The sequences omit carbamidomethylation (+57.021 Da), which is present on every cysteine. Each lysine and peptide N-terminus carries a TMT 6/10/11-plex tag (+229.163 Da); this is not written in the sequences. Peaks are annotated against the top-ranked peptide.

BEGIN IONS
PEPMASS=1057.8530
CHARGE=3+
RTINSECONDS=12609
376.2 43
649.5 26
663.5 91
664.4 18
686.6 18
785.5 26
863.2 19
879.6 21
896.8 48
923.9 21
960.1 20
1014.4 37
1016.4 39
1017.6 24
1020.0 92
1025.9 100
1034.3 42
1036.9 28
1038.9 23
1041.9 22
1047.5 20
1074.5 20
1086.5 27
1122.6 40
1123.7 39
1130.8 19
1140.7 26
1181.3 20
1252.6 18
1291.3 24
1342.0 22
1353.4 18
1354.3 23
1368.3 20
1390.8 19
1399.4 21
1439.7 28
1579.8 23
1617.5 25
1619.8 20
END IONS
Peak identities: 376.2 (y1); 649.5 (y3); 663.5 (b10++); 686.6 (b4); 785.5 (b5); 879.6 (y5); 923.9 (y13++); 1016.4 (y15++); 1034.3 (b17-H3PO4++); 1122.6 (y7); 1140.7 (b8); 1291.3 (y20-H2O++); 1342.0 (b21++)
Best match: ITEIVNQLNALS[+79.9663]SLDEDQDDCIK (about even, 45%); or ITEIVNQLNALSS[+79.9663]LDEDQDDCIK (about even, 40%)
The fragments leave the site open.
Source protein: EH domain-binding protein 1 (Ehbp1, Q69ZW3)
Taxon: Mus musculus
Observed mass: 3170.537 Da

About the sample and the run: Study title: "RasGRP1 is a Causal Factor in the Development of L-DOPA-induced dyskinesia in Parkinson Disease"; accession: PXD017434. Derived from Mus musculus. The study asks how striatal RasGRP1 contributes to L-DOPA-induced dyskinesia in a 6-hydroxydopamine lesioned mouse model of Parkinson disease. Striatum from wild type and RasGRP1 knockout mice treated with L-DOPA was analysed by TMT-labelled phosphoproteomics, with both genotypes multiplexed in each plex. Striatum lysed in RIPA, acetone precipitated, reduced/alkylated, trypsin digested, TMT labelled and pooled; phosphopeptides enriched with Fe-NTA; nanoLC on PepMap C18 (240 min gradient), Orbitrap Fusion SPS-MS3. Sample details: material: striatum; treatment: L-DOPA; extract: phosphopeptide enrichment (Fe-NTA). Peptides were generated by digestion with trypsin. Recorded with CID fragmentation (instrument: Orbitrap Fusion). Expect fragment mass errors of up to 0.5 m/z.